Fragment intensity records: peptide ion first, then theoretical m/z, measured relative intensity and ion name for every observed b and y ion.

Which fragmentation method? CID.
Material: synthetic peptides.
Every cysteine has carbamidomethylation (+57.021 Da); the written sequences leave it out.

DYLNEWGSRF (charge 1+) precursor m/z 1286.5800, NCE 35
635.267	6	b5
652.320	18	y5
781.363	3	y6
821.346	1	b6
878.368	4	b7
895.406	1	y7
1008.490	3	y8
1121.501	9	b9
1171.553	100	y9

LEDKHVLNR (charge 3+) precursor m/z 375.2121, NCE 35
175.119	2	y1
243.134	16	b2
251.161	6	y4++
289.162	11	y2
312.161	5	b5++
319.690	31	y5++
358.161	8	b3
361.695	11	b6++
383.738	15	y6++
402.246	35	y3
418.237	2	b7++
441.251	100	y7++
486.256	2	b4
501.314	18	y4
505.773	70	y8++
623.315	5	b5
638.373	14	y5

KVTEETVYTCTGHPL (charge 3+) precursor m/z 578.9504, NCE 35
183.610	3	y3++
228.171	6	b2
229.155	25	y2
262.645	3	y5++
329.218	6	b3
342.660	9	y6++
344.679	12	b6++
366.214	16	y3
393.184	38	y7++
394.213	16	b7++
423.235	31	y4
458.261	19	b4
474.716	84	y8++
475.745	47	b8++
524.283	53	y5
526.269	88	b9++
587.304	9	b5
606.284	19	b10++
639.295	6	y11++
656.808	41	b11++
684.313	53	y6
685.319	50	b12++
688.351	41	b6
753.848	25	b13++
754.340	25	y13++
785.361	50	y7
787.420	100	b7
802.375	78	b14++
803.875	66	y14++
948.424	28	y8
950.483	22	b8
1051.531	3	b9

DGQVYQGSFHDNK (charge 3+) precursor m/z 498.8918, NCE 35
173.056	2	b2
261.156	4	y2
301.114	14	b3
374.175	2	y6++
400.183	12	b4
402.685	8	y7++
466.715	12	y8++
548.246	100	y9++
563.246	2	b5
597.781	72	y10++
617.760	3	b11++
661.810	10	y11++
835.358	1	b8

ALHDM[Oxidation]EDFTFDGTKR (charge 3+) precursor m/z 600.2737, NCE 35
231.145	6	y4++
288.659	2	y5++
322.187	5	b3
362.193	5	y6++
404.262	1	y3
412.717	5	y7++
414.663	2	b7++
437.214	3	b4
461.283	10	y4
486.251	17	y8++
488.197	4	b8++
538.721	100	b9++
543.764	2	y9++
576.310	16	y5
584.250	1	b5
681.803	6	y11++
713.292	3	b6
723.378	15	y6
739.317	25	y12++
807.846	22	y13++
824.426	5	y7
828.319	9	b7
971.495	1	y8
975.388	6	b8
1076.435	4	b9
1338.531	2	b11

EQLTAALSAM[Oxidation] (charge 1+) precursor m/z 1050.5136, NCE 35
371.193	16	b3
437.206	32	y4
472.240	11	b4
508.244	32	y5
543.277	32	b5
579.281	47	y6
614.314	68	b6
680.328	5	y7
727.398	100	b7
793.412	11	y8
814.430	58	b8
885.468	68	b9
921.471	11	y9

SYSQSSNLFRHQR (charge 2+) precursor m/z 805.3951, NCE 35
251.103	10	b2
303.178	20	y2
338.135	10	b3
428.749	10	y6++
440.236	85	y3
466.193	10	b4
529.286	30	y8++
553.225	10	b5
572.802	30	y9++
585.781	10	b10++
596.338	10	y4
636.831	20	y10++
640.257	30	b6
654.310	25	b11++
680.347	45	y11++
718.339	75	b12++
743.406	35	y5
754.300	10	b7
761.879	100	y12++
856.490	10	y6
867.384	15	b8
970.533	10	y7
1014.453	10	b9
1057.565	5	y8
1170.554	80	b10
1307.613	40	b11
1435.671	100	b12

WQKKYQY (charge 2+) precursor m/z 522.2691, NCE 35
182.081	10	y1
286.171	8	b4++
310.140	7	y2
315.145	27	b2
365.200	2	y5++
367.703	4	b5++
429.229	6	y6++
431.732	36	b6++
443.240	3	b3
473.203	7	y3
571.335	5	b4
601.298	25	y4
729.393	100	y5
734.398	8	b5
857.452	13	y6
862.457	7	b6